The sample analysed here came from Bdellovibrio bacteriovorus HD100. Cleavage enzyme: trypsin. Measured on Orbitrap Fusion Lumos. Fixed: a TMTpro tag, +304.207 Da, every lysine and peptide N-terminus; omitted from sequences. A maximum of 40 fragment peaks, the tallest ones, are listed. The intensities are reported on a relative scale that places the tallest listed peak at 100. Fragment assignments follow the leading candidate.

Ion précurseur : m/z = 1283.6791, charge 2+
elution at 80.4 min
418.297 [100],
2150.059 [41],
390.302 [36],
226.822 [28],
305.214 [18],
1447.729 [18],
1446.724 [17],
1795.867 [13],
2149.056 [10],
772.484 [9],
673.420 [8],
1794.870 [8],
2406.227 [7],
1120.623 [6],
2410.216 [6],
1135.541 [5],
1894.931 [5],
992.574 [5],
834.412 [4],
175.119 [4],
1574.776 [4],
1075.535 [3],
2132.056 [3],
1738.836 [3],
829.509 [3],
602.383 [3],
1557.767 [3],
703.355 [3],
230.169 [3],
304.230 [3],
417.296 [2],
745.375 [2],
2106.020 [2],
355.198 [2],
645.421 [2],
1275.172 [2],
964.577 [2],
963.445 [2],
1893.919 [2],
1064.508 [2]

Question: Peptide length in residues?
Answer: Residues: 21.

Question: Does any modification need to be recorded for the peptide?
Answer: No reportable modification.

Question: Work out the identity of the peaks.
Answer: y1+ +R at 175.119, y7+ at 834.412, y8+ +E at 963.445, y9+ +T at 1064.508, y10+ +A at 1135.541, y13+ +PTL at 1446.724, y14+ +Q at 1574.776, y16+ +GY at 1794.870, y17+ +V at 1893.919, y20+ +PSA at 2149.056, b1+ +I at 418.297, b3+ +PS at 602.383, b4+ +A at 673.420, b5+ +V at 772.484, b6+ +G at 829.509, b7+ +Y at 992.574, b8+ +Q at 1120.623, y14-NH3+ at 1557.767, a1+ at 390.302, a4+ at 645.421, a7+ at 964.577, precursor-NH3++ at 1275.172, internal-PSAV at 355.198, tag ion at 305.214, y13+ isotope at 1447.729, y16+ isotope at 1795.867

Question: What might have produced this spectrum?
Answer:
  IPSAVGYQPTLATEMGTLQER: 99%

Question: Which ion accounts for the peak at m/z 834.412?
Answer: The ion y7+ accounts for m/z 834.412: the last 7 residues (MGTLQER), charge 1+.

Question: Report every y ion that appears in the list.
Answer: y1, y7, y8, y9, y10, y13, y14, y16, y17 and y20.

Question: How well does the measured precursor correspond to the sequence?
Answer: The calculated m/z is 1283.6789, so the error is +0.1 ppm.

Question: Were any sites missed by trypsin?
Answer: Missed sites: 0.